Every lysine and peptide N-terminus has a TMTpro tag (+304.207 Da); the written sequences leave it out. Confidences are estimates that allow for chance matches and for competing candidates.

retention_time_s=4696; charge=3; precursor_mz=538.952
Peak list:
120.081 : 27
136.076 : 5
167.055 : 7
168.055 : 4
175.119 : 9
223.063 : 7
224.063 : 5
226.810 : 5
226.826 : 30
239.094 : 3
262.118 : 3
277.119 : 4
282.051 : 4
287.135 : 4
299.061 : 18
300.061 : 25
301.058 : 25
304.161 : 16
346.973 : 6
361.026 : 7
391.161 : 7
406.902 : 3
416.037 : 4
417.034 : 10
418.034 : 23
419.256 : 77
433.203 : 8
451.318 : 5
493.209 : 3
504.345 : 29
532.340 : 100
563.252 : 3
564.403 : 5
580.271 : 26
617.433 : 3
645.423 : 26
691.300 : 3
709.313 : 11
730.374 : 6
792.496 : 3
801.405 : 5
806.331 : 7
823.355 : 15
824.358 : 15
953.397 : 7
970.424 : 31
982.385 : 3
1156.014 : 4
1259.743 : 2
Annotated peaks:
175.119: y1 +R
304.161: y2 +E
433.203: y3 +E
580.271: y4 +F
709.313: y5 +E
823.355: y6 +N
970.424: y7 +F
419.256: b1 +N
532.340: b2 +I
645.423: b3 +I
792.496: b4 +F
287.135: y2-NH3
691.300: y5-H2O
806.331: y6-NH3
953.397: y7-NH3
504.345: a2
617.433: a3
262.118: internal-FN
277.119: internal-EF
391.161: internal-FNE
120.081: imm(F)
824.358: y6 iso1
What it could be:
- NIIFNEFEER | 99%
Calculated monoisotopic mass: 1613.8374 Da
Intensity explained: 66%
Bonds covered: 9 of 9
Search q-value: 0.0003
Precursor neutral mass: 1613.834 Da

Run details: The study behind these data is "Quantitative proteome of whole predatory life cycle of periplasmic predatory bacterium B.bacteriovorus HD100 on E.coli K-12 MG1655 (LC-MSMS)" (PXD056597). Organism: Bdellovibrio bacteriovorus HD100. The digest was prepared with trypsin. Tandem mass spectra were obtained on Orbitrap Fusion Lumos.